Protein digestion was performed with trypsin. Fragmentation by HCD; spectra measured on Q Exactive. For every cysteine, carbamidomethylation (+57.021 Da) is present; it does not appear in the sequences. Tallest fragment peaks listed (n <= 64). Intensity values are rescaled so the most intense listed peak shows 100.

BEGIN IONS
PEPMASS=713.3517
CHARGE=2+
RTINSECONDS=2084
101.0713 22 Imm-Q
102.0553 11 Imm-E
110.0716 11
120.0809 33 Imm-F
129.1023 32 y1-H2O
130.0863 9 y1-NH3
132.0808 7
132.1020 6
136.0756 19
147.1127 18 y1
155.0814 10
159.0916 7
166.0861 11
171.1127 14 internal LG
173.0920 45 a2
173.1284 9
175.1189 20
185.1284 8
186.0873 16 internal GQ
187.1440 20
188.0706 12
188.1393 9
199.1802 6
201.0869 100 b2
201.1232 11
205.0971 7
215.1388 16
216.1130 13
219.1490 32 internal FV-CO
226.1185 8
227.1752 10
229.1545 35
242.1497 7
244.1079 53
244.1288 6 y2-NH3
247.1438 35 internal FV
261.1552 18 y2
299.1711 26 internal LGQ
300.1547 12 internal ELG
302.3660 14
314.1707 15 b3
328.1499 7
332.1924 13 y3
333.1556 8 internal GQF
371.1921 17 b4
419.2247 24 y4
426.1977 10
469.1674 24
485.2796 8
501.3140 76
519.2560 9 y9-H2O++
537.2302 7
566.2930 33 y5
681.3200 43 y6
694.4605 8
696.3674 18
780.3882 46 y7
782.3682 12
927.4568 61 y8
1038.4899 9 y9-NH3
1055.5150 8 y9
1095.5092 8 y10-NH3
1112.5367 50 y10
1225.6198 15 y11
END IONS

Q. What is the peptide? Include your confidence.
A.
  AELGQFVDFSANK [near certain, 99%]

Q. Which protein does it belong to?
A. Lpg1974 family pore-forming outer membrane protein (O6C86_12455, A0AAP3HF95), residues 130 to 142 (not unique: other genes encoding it, 14).

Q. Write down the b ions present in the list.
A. b2, b3 and b4.

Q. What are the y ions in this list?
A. y1, y2, y3, y4, y5, y6, y7, y8, y9, y10 and y11.